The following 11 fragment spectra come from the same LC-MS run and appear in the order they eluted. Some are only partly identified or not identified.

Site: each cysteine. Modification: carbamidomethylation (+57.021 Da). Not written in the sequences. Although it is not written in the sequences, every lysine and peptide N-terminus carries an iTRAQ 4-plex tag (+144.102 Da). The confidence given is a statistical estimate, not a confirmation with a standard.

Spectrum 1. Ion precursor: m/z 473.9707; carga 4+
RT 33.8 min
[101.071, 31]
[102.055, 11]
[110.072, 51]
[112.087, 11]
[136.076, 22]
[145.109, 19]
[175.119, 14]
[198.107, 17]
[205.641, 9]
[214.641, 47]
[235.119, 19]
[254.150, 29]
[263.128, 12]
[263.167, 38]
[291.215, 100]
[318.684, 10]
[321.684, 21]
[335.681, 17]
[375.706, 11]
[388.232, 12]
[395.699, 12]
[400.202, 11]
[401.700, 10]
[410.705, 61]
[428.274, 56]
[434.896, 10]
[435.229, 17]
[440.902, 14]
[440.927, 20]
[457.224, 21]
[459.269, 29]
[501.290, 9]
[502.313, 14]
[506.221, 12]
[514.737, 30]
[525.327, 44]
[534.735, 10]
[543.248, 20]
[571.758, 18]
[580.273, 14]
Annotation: 291.215: y1 +K, 428.274: y2 +H, 214.641: y2^2, 525.327: y3 +P, 263.167: y3^2, 318.684: y4-NH3^2, 375.706: y6-NH3^2, 254.150: b3-H3PO4^2, 335.681: b4-H3PO4^2, 400.202: b5-H3PO4^2, 457.224: b6-H3PO4^2, 514.737: b7-H3PO4^2, 543.248: b8-H3PO4^2, 571.758: b9-H3PO4^2, 235.119: internal-PH, 101.071: imm Q, 102.055: imm E, 110.072: imm H, 112.087: imm R-NH3, 136.076: imm Y, 145.109: cleaved tag
Potential peptides:
1) RHS(ph)YENDGGQPHK (0.99)
PTMs: phosphorylation on S3; Chemical formula: C71[13C]6H118N25[15N]2O27P; Mass error: -1.7 ppm; Precursor neutral mass: 1891.854 Da

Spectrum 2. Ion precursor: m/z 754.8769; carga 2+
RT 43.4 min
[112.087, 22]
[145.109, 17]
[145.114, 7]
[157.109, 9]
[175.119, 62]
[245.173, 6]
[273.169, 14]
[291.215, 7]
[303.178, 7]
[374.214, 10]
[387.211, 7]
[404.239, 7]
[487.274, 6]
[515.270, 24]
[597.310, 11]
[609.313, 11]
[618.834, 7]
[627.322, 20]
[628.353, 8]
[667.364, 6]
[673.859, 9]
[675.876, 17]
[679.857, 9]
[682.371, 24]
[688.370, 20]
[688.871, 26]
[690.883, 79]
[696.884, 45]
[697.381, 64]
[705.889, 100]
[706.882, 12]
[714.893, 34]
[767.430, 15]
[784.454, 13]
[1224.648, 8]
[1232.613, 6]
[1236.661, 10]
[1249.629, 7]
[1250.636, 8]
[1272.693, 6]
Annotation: 175.119: y1 +R, 303.178: y2 +Q, 374.214: y3 +A, 273.169: b1 +Q, 387.211: b2 +N, 515.270: b3 +Q, 628.353: b4 +L, 784.454: b5 +R, 157.109: y1-H2O, 627.322: y6-H3PO4, 767.430: b5-NH3, 1236.661: b10-H3PO4, 618.834: b10-H3PO4^2, 245.173: a1, 487.274: a3, 705.889: p-H3PO4^2, 112.087: imm R-NH3, 145.109: cleaved tag
Potential peptides:
1) QNQLRPSS(ph)AQR (0.65)
2) QNQLRPS(ph)SAQR (0.35)
Too few site-determining ions to place the modification firmly.
Precursor neutral mass: 1507.739 Da

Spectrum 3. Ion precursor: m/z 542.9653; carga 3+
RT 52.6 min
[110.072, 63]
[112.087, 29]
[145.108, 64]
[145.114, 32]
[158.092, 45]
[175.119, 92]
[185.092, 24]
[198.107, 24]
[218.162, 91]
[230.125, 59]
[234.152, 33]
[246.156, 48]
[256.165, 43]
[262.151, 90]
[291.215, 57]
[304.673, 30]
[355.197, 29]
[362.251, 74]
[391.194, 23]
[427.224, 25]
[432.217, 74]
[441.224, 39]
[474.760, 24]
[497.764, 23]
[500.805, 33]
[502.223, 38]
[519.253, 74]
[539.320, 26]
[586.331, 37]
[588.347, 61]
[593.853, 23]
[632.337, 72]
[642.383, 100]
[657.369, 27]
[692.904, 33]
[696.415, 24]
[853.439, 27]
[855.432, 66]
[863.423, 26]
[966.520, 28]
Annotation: 291.215: y1 +K, 362.251: y2 +A, 588.347: y4 +PE, 246.156: b1 +T, 657.369: y5-H3PO4, 500.805: y7-H3PO4^2, 593.853: y9-H3PO4^2, 642.383: y10-H3PO4^2, 218.162: a1, 355.197: internal-PSVA, 145.108: cleaved tag
Potential peptides:
1) TPSVAKS(ph)PEAK (0.99)
PTMs: phosphorylation on S7; Chemical formula: C60[13C]9H120N16[15N]3O23P; Mass error: -0.9 ppm; Precursor neutral mass: 1625.874 Da

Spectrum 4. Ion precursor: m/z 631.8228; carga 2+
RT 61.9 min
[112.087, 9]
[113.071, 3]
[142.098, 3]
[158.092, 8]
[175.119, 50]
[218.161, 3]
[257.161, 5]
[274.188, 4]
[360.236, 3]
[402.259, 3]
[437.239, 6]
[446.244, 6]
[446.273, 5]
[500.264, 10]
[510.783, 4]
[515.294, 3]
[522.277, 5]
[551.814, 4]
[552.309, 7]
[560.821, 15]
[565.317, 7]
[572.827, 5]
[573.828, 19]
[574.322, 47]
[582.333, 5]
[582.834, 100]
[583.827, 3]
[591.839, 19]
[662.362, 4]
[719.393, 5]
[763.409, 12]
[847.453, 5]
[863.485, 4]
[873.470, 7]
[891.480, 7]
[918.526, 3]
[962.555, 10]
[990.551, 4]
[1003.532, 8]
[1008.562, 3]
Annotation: 175.119: y1 +R, 274.188: y2 +V, 446.273: y4 +AT, 402.259: b2 +TR, 158.092: y1-NH3, 257.161: y2-NH3, 515.294: y5-H3PO4, 662.362: y6-H3PO4, 763.409: y7-H3PO4, 719.393: b5-H3PO4, 891.480: b7-H3PO4, 446.244: b7-H3PO4^2, 990.551: b8-H3PO4, 218.161: a1, 582.834: p-H3PO4^2, 112.087: imm R-NH3
Potential peptides:
1) TRTFS(ph)ATVR (0.95)
PTMs: phosphorylation on S5; Chemical formula: C48[13C]3H88N16[15N]O18P; Mass error: +0.7 ppm; Precursor neutral mass: 1261.631 Da

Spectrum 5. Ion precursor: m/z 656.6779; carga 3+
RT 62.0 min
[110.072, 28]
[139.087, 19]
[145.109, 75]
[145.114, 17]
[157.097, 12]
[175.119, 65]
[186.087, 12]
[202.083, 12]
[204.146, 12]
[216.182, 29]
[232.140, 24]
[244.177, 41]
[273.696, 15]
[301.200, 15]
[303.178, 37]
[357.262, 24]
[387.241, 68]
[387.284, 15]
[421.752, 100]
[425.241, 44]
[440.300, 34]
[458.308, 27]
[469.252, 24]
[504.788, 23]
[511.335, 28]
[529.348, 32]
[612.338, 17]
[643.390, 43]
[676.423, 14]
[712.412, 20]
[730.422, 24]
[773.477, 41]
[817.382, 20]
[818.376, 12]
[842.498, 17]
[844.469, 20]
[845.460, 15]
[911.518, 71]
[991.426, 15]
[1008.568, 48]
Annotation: 175.119: y1 +R, 676.423: y5, 773.477: y6 +P, 387.241: y6^2, 244.177: b1 +V, 357.262: b2 +L, 458.308: b3 +T, 529.348: b4 +A, 643.390: b5 +N, 730.422: b6 +S, 844.469: b7 +N, 842.498: y7-H3PO4, 421.752: y7-H3PO4^2, 440.300: b3-H2O, 511.335: b4-H2O, 712.412: b6-H2O, 216.182: a1, 186.087: internal-AN, 202.083: internal-NS, 145.109: cleaved tag
Potential peptides:
1) VLTANSNPSS(ph)PSAAKR (0.98)
PTMs: phosphorylation on S10; Chemical formula: C74[13C]6H139N24[15N]2O29P; Mass error: +1.9 ppm; Precursor neutral mass: 1967.012 Da

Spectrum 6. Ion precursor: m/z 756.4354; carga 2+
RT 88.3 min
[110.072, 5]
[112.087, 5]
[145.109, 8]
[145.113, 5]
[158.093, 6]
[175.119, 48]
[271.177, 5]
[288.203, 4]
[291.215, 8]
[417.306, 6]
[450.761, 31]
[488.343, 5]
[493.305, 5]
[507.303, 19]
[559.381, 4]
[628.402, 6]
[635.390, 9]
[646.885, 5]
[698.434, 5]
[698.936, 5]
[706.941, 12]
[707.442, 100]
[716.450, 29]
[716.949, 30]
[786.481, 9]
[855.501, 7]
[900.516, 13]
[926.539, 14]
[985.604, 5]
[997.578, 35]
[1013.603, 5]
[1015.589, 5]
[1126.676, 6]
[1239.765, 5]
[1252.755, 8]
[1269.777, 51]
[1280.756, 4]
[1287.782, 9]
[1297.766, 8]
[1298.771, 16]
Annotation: 175.119: y1 +R, 288.203: y2 +L, 786.481: y7, 417.306: b1 +K, 488.343: b2 +A, 559.381: b3 +A, 158.093: y1-NH3, 271.177: y2-NH3, 855.501: y8-H3PO4, 926.539: y9-H3PO4, 997.578: y10-H3PO4, 900.516: b7-H3PO4, 450.761: b7-H3PO4^2, 1013.603: b8-H3PO4, 507.303: b8-H3PO4^2, 1126.676: b9-H3PO4, 1239.765: b10-H3PO4, 707.442: p-H3PO4^2, 112.087: imm R-NH3, 145.109: cleaved tag
Potential peptides:
1) KAAS(ph)SANLLLR (0.85)
2) KAASS(ph)ANLLLR (0.10)
Too few site-determining ions to place the modification firmly.
PTMs: phosphorylation on S4; Chemical formula: C57[13C]6H115N18[15N]2O20P; Mass error: +5.7 ppm; Precursor neutral mass: 1510.856 Da

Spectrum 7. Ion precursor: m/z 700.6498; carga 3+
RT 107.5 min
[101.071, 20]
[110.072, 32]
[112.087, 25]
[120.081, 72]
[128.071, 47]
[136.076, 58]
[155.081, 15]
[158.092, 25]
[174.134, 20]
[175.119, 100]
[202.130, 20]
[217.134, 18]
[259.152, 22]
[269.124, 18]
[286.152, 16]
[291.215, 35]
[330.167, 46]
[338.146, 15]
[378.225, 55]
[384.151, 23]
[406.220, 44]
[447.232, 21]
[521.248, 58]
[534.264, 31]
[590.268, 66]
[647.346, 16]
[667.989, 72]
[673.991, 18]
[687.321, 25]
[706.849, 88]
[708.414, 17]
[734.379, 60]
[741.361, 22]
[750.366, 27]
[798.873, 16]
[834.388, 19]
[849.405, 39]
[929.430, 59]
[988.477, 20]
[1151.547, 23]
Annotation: 175.119: y1 +R, 447.232: y4 +GSQ, 534.264: y5 +S, 647.346: y6 +L, 734.379: y7 +S, 849.405: y8 +D, 706.849: y12^2, 202.130: b1 +G, 259.152: b2 +G, 406.220: b3 +F, 521.248: b4 +D, 158.092: y1-NH3, 286.152: y2-NH3, 988.477: y9-NH3, 1151.547: y10-NH3, 741.361: y13-H3PO4^2, 798.873: y14-H3PO4^2, 590.268: b5-H3PO4, 687.321: b6-H3PO4, 834.388: b7-H3PO4, 174.134: a1, 378.225: a3, 667.989: p-H3PO4^3, 101.071: imm Q, 112.087: imm R-NH3, 120.081: imm F, 136.076: imm Y
Potential peptides:
1) GGFDS(ph)PFYRDSLSGSQR (0.99)
PTMs: phosphorylation on S5; Chemical formula: C85[13C]3H131N25[15N]O32P; Mass error: +2.1 ppm; Precursor neutral mass: 2098.928 Da

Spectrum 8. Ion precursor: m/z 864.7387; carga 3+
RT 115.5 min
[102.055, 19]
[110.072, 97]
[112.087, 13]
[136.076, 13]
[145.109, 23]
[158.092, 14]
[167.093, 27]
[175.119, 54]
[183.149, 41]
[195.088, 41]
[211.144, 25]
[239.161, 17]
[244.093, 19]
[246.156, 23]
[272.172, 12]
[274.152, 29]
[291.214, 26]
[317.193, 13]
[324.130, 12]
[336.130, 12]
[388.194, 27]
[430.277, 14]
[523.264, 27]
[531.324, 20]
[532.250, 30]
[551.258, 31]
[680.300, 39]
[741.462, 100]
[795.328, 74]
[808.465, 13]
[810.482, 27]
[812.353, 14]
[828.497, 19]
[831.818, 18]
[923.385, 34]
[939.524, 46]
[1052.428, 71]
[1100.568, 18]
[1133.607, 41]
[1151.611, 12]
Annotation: 175.119: y1 +R, 246.156: y2 +A, 317.193: y3 +A, 430.277: y4 +L, 531.324: y5 +T, 741.462: y7 +PI, 274.152: b1 +E, 388.194: b2 +N, 551.258: b3 +Y, 680.300: b4 +E, 795.328: b5 +D, 923.385: b6 +Q, 1052.428: b7 +E, 158.092: y1-NH3, 810.482: y8-H3PO4, 939.524: y9-H3PO4, 1133.607: y11-H3PO4, 523.264: a3, 167.093: internal-GH-CO, 183.149: internal-PL-CO, 195.088: internal-GH, 211.144: internal-PL, 244.093: internal-DQ, 324.130: internal-GHE, 102.055: imm E, 110.072: imm H, 112.087: imm R-NH3, 136.076: imm Y, 145.109: cleaved tag
Potential peptides:
1) ENYEDQEPLVGHES(ph)PITLAAR (0.99)
PTMs: phosphorylation on S14; Chemical formula: C106[13C]3H171N29[15N]O41P; Mass error: -3.2 ppm; Precursor neutral mass: 2591.194 Da

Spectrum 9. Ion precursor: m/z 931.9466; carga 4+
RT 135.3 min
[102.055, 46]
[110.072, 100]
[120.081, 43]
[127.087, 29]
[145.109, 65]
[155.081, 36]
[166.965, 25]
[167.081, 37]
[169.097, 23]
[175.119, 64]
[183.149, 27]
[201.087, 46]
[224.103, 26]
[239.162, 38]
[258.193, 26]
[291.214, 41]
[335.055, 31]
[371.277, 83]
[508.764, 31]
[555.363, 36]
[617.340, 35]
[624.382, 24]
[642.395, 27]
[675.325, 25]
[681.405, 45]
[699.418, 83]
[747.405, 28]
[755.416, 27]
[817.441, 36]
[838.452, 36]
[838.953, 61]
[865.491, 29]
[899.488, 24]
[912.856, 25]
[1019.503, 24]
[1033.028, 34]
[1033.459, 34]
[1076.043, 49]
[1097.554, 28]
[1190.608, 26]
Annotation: 175.119: y1 +R, 617.340: y5, 755.416: y13^2, 258.193: b1 +L, 371.277: b2 +L, 555.363: b4 +PS, 642.395: b5 +S, 699.418: b6 +G, 838.452: y15-H3PO4^2, 624.382: b5-H2O, 681.405: b6-H2O, 102.055: imm E, 120.081: imm F, 145.109: cleaved tag, 838.953: y15-H3PO4^2 M+1
Potential peptides:
1) LLPSSGPCVAEVS(ph)TAEEPS(ph)PPSTPTRRPPFTR (0.55)
2) LLPSSGPCVAEVST(ph)AEEPS(ph)PPSTPTRRPPFTR (0.30)
3) none of these (0.15)
Too few site-determining ions to place the modification firmly.
Precursor neutral mass: 3723.757 Da

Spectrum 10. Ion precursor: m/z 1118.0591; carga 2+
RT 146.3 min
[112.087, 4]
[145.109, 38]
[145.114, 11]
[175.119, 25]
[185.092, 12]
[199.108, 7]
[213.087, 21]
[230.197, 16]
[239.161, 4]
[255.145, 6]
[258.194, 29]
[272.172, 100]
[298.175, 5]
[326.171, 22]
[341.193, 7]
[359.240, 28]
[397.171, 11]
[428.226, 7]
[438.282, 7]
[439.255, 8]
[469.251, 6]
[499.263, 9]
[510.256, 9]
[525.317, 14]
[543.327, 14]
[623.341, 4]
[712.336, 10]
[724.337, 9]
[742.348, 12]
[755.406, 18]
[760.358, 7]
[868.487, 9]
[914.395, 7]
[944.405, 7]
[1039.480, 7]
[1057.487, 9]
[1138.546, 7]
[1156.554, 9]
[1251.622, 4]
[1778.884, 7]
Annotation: 175.119: y1 +R, 272.172: y2 +P, 258.194: b1 +L, 359.240: b2 +T, 543.327: b4 +PS, 755.406: b6 +PD, 868.487: b7 +I, 255.145: y2-NH3, 341.193: y3-H3PO4, 428.226: y4-H3PO4, 499.263: y5-H3PO4, 742.348: y7-H3PO4, 944.405: y9-H3PO4, 1057.487: y10-H3PO4, 1156.554: y11-H3PO4, 1778.884: y17-H3PO4, 438.282: b3-H2O, 525.317: b4-H2O, 230.197: a1, 185.092: internal-PS, 199.108: internal-TP, 213.087: internal-PD, 326.171: internal-PDI, 397.171: internal-PSPD, 439.255: internal-PDII, 510.256: internal-PSPDI, 623.341: internal-PSPDII, 112.087: imm R-NH3, 145.109: cleaved tag
Potential peptides:
1) LTPSPDIIVLSDNEASS(ph)PR (0.98)
PTMs: phosphorylation on S17; Chemical formula: C90[13C]3H156N24[15N]O36P; Mass error: +3.7 ppm; Precursor neutral mass: 2234.104 Da

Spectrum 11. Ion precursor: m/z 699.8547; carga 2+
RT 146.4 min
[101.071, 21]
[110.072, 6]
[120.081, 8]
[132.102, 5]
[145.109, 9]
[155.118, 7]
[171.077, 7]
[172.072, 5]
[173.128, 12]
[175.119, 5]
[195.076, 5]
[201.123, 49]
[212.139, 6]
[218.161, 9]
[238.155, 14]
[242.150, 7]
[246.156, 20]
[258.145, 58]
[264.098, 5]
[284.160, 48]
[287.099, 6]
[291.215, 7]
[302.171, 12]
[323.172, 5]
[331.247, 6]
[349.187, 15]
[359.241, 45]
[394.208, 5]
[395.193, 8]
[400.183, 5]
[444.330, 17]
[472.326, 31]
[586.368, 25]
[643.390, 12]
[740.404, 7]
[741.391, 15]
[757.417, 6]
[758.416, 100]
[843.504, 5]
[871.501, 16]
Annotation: 132.102: y1 +I, 246.156: b1 +T, 359.241: b2 +L, 472.326: b3 +L, 586.368: b4 +N, 643.390: b5 +G, 758.416: b6 +D, 871.501: b7 +L, 201.123: y2-H3PO4, 302.171: y3-H3PO4, 740.404: b6-H2O, 741.391: b6-NH3, 218.161: a1, 331.247: a2, 444.330: a3, 843.504: a7, 172.072: internal-NG, 242.150: internal-LQ, 287.099: internal-NGD, 400.183: internal-LNGD, 101.071: imm Q, 145.109: cleaved tag
Potential peptides:
1) TLLNGDLQTS(ph)I (0.75)
2) TLLNGDLQT(ph)SI (0.20)
Too few site-determining ions to place the modification firmly.
Precursor neutral mass: 1397.695 Da

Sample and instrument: The biological material was derived from Mus musculus. Recorded for this sample: material: primary astrocytes; extract: singly phosphorylated peptides; fraction: 2. The proteins underwent trypsin digestion. MS used: Q Exactive.